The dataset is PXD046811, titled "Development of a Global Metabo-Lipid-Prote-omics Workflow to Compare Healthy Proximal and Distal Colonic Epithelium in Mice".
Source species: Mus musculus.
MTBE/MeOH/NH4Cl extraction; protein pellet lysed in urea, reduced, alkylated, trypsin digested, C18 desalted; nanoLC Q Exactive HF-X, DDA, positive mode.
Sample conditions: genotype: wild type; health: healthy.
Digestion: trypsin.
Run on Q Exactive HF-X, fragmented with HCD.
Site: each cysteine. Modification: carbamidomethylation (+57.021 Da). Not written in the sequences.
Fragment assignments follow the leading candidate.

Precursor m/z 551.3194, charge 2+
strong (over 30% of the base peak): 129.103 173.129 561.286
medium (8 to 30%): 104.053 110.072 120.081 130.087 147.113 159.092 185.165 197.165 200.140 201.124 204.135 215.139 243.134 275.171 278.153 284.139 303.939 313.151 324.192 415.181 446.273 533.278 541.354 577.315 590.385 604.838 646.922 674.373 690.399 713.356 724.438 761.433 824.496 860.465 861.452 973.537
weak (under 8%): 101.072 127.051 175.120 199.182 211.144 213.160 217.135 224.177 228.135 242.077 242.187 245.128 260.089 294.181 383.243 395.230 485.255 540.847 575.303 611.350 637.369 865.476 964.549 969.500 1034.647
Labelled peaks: 104.053 M immonium | 129.103 y1-H2O | 130.087 y1-NH3 | 147.113 y1 | 159.092 W immonium | 224.177 b2-H2O | 242.187 b2 | 278.153 y2 | 415.181 internal-PWM | 541.354 b4 | 561.286 y4 | 674.373 y5 | 824.496 b6 | 860.465 y6 | 973.537 y7
Match: KLWIPWMK
Match confidence: 0.99
Could also be: none
Elemental formula: C56H84N12O9S
Theoretical neutral mass: 1100.6205 Da
Explained intensity: 39%
Organism: Mus musculus
Observed mass: 1100.624 Da
Order taken from the database: P5-W6